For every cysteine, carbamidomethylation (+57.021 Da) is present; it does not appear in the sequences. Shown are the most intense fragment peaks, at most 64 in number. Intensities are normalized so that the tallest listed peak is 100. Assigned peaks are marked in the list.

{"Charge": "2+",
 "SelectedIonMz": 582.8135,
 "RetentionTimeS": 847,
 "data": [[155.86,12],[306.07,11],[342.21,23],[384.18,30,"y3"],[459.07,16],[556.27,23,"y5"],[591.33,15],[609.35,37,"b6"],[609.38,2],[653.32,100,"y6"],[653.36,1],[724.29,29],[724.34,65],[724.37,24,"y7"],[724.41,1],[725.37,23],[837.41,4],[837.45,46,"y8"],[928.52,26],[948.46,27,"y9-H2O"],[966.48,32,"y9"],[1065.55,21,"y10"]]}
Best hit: VVEIAPATHLD 0.99
Modifications: none; Elemental formula: C52H85N13O17; Calculated mass: 1163.6186 Da; Error: -5.3 ppm; Matched intensity: 60%; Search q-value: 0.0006; Neutral mass: 1163.612 Da; Order not shown by the fragments: A7-T8, H9-D11

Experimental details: The sample originates from Mus musculus. Experimental condition: method: nanoLC-MS/MS, timsTOF Pro. Digestion: trypsin.